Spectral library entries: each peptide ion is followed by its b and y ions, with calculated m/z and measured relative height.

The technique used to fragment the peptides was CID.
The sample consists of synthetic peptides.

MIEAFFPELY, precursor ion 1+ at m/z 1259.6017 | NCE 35
-----
'374.174','1' <b_3+>
'424.208','1' <y_3+>
'445.212','1' <b_4+>
'521.261','38' <y_4+>
'592.280','7' <b_5+>
'668.329','28' <y_5+>
'739.348','48' <b_6+>
'815.397','6' <y_6+>
'836.401','4' <b_7+>
'886.435','5' <y_7+>
'965.444','20' <b_8+>
'1015.477','4' <y_8+>
'1078.528','100' <b_9+>
'1128.561','1' <y_9+>
-----

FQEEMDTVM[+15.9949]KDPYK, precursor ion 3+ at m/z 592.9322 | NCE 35
-----
'204.118','1' <y_3++>
'276.134','19' <b_2+>
'310.176','2' <y_2+>
'325.679','1' <y_5++>
'399.197','1' <y_6++>
'405.177','4' <b_3+>
'407.229','41' <y_3+>
'448.731','1' <y_7++>
'499.255','16' <y_8++>
'522.256','2' <y_4+>
'534.219','2' <b_4+>
'556.768','4' <y_9++>
'622.289','5' <y_10++>
'628.270','1' <b_10++>
'650.351','1' <y_5+>
'665.260','1' <b_5+>
'685.784','36' <b_11++>
'686.810','20' <y_11++>
'734.310','1' <b_12++>
'751.331','100' <y_12++>
'780.287','4' <b_6+>
'797.386','6' <y_6+>
'815.360','15' <y_13++>
'815.842','15' <b_13++>
'881.335','1' <b_7+>
'896.455','1' <y_7+>
'980.403','1' <b_8+>
'997.502','1' <y_8+>
'1112.529','1' <y_9+>
'1127.438','1' <b_9+>
'1243.570','1' <y_10+>
'1255.533','1' <b_10+>
'1370.560','1' <b_11+>
'1372.612','1' <y_11+>
-----

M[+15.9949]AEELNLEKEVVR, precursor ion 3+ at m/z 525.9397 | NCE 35
-----
'175.119','2' <y_1+>
'187.132','1' <y_3++>
'219.080','9' <b_2+>
'251.653','1' <y_4++>
'274.187','3' <y_2+>
'315.700','5' <y_5++>
'348.122','6' <b_3+>
'373.256','4' <y_3+>
'380.222','2' <y_6++>
'436.764','6' <y_7++>
'477.165','3' <b_4+>
'493.785','13' <y_8++>
'502.298','9' <y_4+>
'537.760','1' <b_9++>
'550.327','17' <y_9++>
'590.249','1' <b_5+>
'602.282','1' <b_10++>
'614.848','24' <y_10++>
'630.393','3' <y_5+>
'679.370','100' <y_11++>
'704.292','2' <b_6+>
'714.888','32' <y_12++>
'759.436','2' <y_6+>
'817.376','1' <b_7+>
'872.520','1' <y_7+>
'946.419','1' <b_8+>
'986.563','1' <y_8+>
'1203.556','1' <b_10+>
'1228.690','1' <y_10+>
-----

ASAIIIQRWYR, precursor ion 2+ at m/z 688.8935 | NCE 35
-----
'230.114','4' <b_3+>
'338.182','5' <y_2+>
'343.198','8' <b_4+>
'427.266','1' <b_8++>
'456.282','5' <b_5+>
'461.256','4' <y_6++>
'517.798','4' <y_7++>
'520.306','1' <b_9++>
'524.262','100' <y_3+>
'569.366','4' <b_6+>
'574.340','9' <y_8++>
'609.859','4' <y_9++>
'653.375','7' <y_10++>
'680.363','69' <y_4+>
'697.424','1' <b_7+>
'808.421','2' <y_5+>
'853.525','11' <b_8+>
'921.505','4' <y_6+>
'1034.589','3' <y_7+>
'1039.605','7' <b_9+>
'1202.668','23' <b_10+>
'1218.711','1' <y_9+>
-----

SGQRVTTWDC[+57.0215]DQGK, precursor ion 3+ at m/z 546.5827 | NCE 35
-----
'204.134','7' <y_2+>
'215.114','2' <b_4++>
'224.114','1' <y_4++>
'264.648','3' <b_5++>
'273.119','2' <b_3+>
'304.129','11' <y_5++>
'315.172','23' <b_6++>
'332.193','9' <y_3+>
'361.642','20' <y_6++>
'365.696','14' <b_7++>
'429.220','6' <b_4+>
'447.220','20' <y_4+>
'454.682','71' <y_7++>
'458.735','53' <b_8++>
'505.206','34' <y_8++>
'516.249','44' <b_9++>
'528.289','81' <b_5+>
'555.730','9' <y_9++>
'596.264','13' <b_10++>
'605.264','21' <y_10++>
'607.250','54' <y_5+>
'629.337','33' <b_6+>
'653.778','16' <b_11++>
'683.314','14' <y_11++>
'717.807','56' <b_12++>
'722.277','100' <y_6+>
'730.384','63' <b_7+>
'746.318','29' <b_13++>
'747.344','32' <y_12++>
'775.854','6' <y_13++>
'908.357','36' <y_7+>
'916.464','11' <b_8+>
'1009.404','18' <y_8+>
'1031.490','1' <b_9+>
'1110.452','2' <y_9+>
'1209.521','1' <y_10+>
-----

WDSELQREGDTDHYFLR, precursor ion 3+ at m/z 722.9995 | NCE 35
-----
'288.203','1' <y_2+>
'302.114','5' <b_2+>
'368.200','25' <y_5++>
'389.146','15' <b_3+>
'435.271','12' <y_3+>
'458.220','10' <b_7++>
'476.238','49' <y_7++>
'518.188','5' <b_4+>
'522.741','5' <b_8++>
'551.252','6' <b_9++>
'562.262','16' <y_9++>
'598.335','37' <y_4+>
'608.765','33' <b_10++>
'631.272','9' <b_5+>
'659.289','20' <b_11++>
'704.834','20' <y_11++>
'735.394','23' <y_5+>
'768.863','14' <y_12++>
'785.332','12' <b_13++>
'825.405','33' <y_13++>
'850.421','14' <y_6+>
'866.864','4' <b_14++>
'889.926','18' <y_14++>
'915.432','8' <b_7+>
'933.442','100' <y_15++>
'940.398','6' <b_15++>
'951.468','13' <y_7+>
'990.956','20' <y_16++>
'1044.474','8' <b_8+>
'1066.495','3' <y_8+>
'1101.496','4' <b_9+>
'1123.517','5' <y_9+>
'1216.523','17' <b_10+>
'1317.571','3' <b_11+>
'1432.598','4' <b_12+>
-----